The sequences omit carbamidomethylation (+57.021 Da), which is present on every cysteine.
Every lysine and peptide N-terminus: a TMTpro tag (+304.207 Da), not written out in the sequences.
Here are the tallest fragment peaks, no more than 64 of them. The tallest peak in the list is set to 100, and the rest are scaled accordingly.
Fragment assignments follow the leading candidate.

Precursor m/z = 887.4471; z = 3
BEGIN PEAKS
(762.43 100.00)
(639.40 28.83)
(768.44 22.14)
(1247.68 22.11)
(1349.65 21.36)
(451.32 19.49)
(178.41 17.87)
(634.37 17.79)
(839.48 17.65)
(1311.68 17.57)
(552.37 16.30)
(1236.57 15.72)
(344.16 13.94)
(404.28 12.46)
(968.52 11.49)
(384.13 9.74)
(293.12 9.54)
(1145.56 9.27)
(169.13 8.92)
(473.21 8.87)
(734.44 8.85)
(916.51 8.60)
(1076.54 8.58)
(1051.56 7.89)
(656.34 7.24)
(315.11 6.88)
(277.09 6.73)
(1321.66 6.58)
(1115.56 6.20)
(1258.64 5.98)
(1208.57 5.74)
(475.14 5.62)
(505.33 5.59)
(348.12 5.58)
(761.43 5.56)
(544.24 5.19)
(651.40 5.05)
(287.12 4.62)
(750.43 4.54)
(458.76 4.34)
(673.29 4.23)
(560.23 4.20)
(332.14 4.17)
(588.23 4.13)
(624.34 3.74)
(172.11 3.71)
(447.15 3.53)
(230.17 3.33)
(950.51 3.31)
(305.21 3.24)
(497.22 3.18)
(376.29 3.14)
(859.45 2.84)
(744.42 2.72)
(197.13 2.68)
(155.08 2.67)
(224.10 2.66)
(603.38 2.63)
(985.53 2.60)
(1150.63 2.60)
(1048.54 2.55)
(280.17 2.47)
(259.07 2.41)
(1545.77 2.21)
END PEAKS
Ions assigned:
- y1, 451.32
- y2, 552.37
- y3, 639.40
- y4, 768.44
- y5, 839.48
- y6, 968.52
- y7, 1115.56
- y9, 1311.68
- y9^2+, 656.34
- b1, 404.28
- b2, 505.33
- b3, 634.37
- b4, 762.43
- b6, 916.51
- b7, 1076.54
- b8, 1236.57
- b9, 1349.65
- b11, 1545.77
- y4-H2O, 750.43
- y6-H2O, 950.51
- y7-CH4SO, 1051.56
- y8-CH4SO, 1150.63
- y9-CH4SO, 1247.68
- y9-CH4SO^2+, 624.34
- b4-H2O, 744.42
- a1, 376.29
- a4, 734.44
- a7, 1048.54
- a8, 1208.57
- a9, 1321.66
- internal PG, 155.08
- internal PV-CO, 169.13
- internal PV, 197.13
- internal M[Oxidation]E-H2O, 259.07
- internal M[Oxidation]E, 277.09
- internal PGC, 315.11
- internal PVM[Oxidation], 344.16
- internal M[Oxidation]EA, 348.12
- internal PVM[Oxidation]E, 473.21
- internal PGCC, 475.14
- internal PVM[Oxidation]EA, 544.24
- internal PGCCL, 588.23
- internal PVM[Oxidation]EAE, 673.29
- cleaved tag, 305.21
Assignment: VTEQPGCCLPVM[Oxidation]EAESTK, near certain, 99%
Modifications: oxidation on M12; Precursor mass error: +1.6 ppm; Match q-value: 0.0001; From protein: AP-4 complex subunit epsilon-1 (AP4E1, Q9UPM8); Location: 969-986; Species: Homo sapiens; Precursor neutral mass: 2659.319 Da; Order not shown by the fragments: P5-G6, P10-V11

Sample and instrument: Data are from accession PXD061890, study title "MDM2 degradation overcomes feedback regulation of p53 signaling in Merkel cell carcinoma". Sample from Homo sapiens. Protease for the digest: trypsin. Tandem mass spectra were obtained on Orbitrap Fusion Lumos by means of HCD fragmentation.